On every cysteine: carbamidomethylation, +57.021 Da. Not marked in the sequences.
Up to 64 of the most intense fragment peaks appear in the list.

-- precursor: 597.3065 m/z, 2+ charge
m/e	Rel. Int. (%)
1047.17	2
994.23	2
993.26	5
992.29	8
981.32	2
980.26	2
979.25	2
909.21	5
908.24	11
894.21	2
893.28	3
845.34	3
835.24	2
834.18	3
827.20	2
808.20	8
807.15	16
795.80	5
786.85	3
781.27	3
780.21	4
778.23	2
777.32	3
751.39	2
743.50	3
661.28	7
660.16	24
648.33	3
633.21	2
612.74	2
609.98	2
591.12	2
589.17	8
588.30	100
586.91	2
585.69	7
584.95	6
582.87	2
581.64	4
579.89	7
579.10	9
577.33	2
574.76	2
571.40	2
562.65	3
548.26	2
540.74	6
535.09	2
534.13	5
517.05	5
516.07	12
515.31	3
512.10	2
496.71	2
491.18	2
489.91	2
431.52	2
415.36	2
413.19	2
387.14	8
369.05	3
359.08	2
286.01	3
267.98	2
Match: (+42.01)-ATATFPTLDSK [near certain]
PTMs: acetylation on the N-terminus
Calculated mass: 1192.5976 Da
Precursor error: +0.7 ppm
Bonds covered: 5 of 10
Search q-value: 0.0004
Protein's organism: Ceratopteris richardii
Neutral mass: 1192.598 Da
Fragment matches: 588.30 [precursor-H2O++] | 660.16 [y6] | 807.15 [y7] | 516.07 [b5-H2O] | 908.24 [y8] | 808.20 [y7 iso1] | 387.14 [b4] | 661.28 [y6 iso1] | 540.74 [y10++] | 909.21 [y8 iso1] | 517.05 [b5-H2O iso1] | 534.13 [b5] | 286.01 [b3] | 369.05 [b4-H2O] | 845.34 [b8] | 267.98 [b3-H2O] | 359.08 [a4] | 535.09 [b5 iso1]

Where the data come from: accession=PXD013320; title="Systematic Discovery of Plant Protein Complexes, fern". The sample under study is from Ceratopteris richardii. The sample: run type: fraction series; material: frond extract; extract: native extract, size exclusion chromatography. The sample was digested using trypsin. MS/MS acquired on Orbitrap Fusion. Fragment tolerance: 0.5 m/z.